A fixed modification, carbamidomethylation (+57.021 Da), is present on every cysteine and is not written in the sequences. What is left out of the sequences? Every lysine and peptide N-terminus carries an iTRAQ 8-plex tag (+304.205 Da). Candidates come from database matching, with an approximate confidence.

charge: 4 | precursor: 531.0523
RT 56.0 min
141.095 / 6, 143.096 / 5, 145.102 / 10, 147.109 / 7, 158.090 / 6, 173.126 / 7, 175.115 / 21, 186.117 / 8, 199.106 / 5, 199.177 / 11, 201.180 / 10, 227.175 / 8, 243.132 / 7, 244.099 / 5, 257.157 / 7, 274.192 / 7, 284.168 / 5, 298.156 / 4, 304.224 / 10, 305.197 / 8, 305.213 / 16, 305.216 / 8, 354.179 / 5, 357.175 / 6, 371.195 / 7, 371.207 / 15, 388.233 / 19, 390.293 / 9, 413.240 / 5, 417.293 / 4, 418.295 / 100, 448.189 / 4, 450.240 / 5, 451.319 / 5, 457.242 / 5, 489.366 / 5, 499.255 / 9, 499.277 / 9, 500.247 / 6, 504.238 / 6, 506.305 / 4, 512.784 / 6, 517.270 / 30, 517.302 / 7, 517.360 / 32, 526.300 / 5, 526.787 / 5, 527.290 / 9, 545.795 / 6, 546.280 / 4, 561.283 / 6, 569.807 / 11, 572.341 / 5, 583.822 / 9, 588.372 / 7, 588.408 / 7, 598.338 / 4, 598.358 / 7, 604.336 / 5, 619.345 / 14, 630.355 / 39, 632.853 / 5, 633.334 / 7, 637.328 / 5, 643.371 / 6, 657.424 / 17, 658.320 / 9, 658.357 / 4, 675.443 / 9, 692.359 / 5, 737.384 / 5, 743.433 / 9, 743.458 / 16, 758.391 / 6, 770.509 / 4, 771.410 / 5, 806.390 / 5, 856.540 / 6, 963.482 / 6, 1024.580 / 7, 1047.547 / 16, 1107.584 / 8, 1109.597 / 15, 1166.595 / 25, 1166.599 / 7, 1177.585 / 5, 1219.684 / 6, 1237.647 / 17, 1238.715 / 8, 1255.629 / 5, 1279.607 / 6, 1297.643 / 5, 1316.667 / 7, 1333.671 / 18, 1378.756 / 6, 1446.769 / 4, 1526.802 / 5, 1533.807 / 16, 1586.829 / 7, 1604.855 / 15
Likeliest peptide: LVASLPEGGVLLLENVR + a calcium ion in place of two protons (+37.947 Da) (site open) (highly likely)
Assignments:
* 274.192 = y2
* 388.233 = y3
* 517.270 = y4
* 630.355 = y5
* 743.433 = y6
* 856.540 = y7
* 1333.671 = y12
* 1446.769 = y13
* 1533.807 = y14
* 1604.855 = y15
* 418.295 = b1
* 517.360 = b2
* 588.408 = b3
* 675.443 = b4
* 1109.597 = b8
* 1166.599 = b9
* 1378.756 = b11
* 158.090 = y1-17
* 257.157 = y2-17
* 371.207 = y3-17
* 499.255 = y4-18
* 500.247 = y4-17
* 1316.667 = y12-17
* 758.391 = y14-18(2+)
* 1586.829 = y15-18
* 657.424 = b4-18
* 770.509 = b5-18
* 489.366 = a2
* 526.787 = precursor-17(4+)
* 227.175 = int LL
* 305.213 = cleaved tag

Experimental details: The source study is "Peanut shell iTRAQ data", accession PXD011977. Biological source: Arachis hypogaea. Protein cleavage by trypsin. Acquisition was done on TripleTOF 5600.